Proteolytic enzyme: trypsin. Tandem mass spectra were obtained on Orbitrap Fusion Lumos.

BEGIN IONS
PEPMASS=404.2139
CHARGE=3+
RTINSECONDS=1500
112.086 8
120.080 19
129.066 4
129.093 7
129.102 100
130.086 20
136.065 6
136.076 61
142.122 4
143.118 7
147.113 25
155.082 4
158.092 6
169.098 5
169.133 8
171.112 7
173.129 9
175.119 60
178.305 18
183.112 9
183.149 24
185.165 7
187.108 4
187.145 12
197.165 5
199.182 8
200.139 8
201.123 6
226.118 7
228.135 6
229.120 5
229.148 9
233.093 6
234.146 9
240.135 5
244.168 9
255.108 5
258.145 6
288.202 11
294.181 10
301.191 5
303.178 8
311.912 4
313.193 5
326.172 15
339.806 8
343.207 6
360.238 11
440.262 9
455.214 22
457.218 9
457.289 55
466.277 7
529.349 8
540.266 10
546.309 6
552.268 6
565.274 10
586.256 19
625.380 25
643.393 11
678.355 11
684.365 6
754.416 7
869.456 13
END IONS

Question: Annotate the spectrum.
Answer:
175.119	y1 +R
360.238	y3 +GK
457.289	y4 +P
229.148	y4^2+
625.380	y6 +PA
313.193	y6^2+
754.416	y7 +E
869.456	y8 +N(+0.98)
457.218	b4
586.256	b5 +E
158.092	y1-NH3
343.207	y3-NH3
440.262	y4-NH3
226.118	int(APG)
326.172	int(PLN(+0.98))
455.214	int(PLN(+0.98)E)
552.268	int(PLN(+0.98)EP)
112.086	R-NH3 immonium

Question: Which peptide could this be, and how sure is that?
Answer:
1. MPLN(+0.98)EPAPGKR, 0.98

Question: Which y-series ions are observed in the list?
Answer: y1, y3, y4, y6, y7 and y8.

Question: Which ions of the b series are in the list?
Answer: b4 and b5.

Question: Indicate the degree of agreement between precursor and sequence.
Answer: Referenced to the computed m/z of 404.2131, the error is +1.9 ppm.